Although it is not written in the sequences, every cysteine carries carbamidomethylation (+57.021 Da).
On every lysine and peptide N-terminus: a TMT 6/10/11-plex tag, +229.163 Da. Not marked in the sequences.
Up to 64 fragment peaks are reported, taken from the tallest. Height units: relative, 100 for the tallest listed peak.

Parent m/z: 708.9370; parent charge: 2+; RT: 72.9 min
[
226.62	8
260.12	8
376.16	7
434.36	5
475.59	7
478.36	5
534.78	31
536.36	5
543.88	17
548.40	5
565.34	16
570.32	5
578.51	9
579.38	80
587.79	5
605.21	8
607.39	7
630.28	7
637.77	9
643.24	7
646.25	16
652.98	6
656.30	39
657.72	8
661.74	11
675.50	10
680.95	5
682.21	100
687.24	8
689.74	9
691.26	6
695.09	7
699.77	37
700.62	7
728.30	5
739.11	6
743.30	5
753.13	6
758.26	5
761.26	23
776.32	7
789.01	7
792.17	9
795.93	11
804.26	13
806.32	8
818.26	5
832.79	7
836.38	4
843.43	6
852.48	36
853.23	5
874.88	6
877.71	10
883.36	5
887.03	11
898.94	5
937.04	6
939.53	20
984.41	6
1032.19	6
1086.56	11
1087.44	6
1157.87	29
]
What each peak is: 260.12 (y2), 478.36 (y4), 565.34 (y5), 646.25 (y6-H2O), 656.30 (b4), 699.77 (precursor-H2O 2+), 743.30 (y7-H2O), 761.26 (y7), 852.48 (b6), 939.53 (b7), 1086.56 (b8), 1087.44 (b8 13C), 1157.87 (b9)
What it could be:
1) LVTLPVSFAQL (99%)
Mods: only the fixed ones
Chemical formula: C65[13C]4H114N13[15N]O17
Calculated mass: 1415.8591 Da
Mass error: +0.3 ppm
Share of listed intensity explained: 31%
Backbone bonds with an ion: 5 of 10
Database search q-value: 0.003
From protein: Leucine-rich repeat-containing protein 59 (LRRC59, Q96AG4)
Precursor neutral mass: 1415.859 Da
Specificity: one end was not made by the enzyme
Residues the ladder does not order: L1-L4, P5-V6, Q10-L11

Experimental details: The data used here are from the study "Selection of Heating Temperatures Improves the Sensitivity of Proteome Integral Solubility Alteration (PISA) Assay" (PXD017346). This one is from Homo sapiens. The study evaluates how the choice of heating temperatures affects the sensitivity of the proteome integral solubility alteration (PISA) thermal shift assay. Human cell line lysate was treated with a ligand (here 10 mM NAD) or control, heated at selected temperatures (52 and 54 °C), and the soluble fractions were compared by TMT-based quantitative proteomics. Conditions of this sample: material: cell line lysate. For digestion, trypsin was used. Note that the data were acquired on Orbitrap Fusion with CID fragmentation. MS2 resolution: low (0.5 m/z tolerance).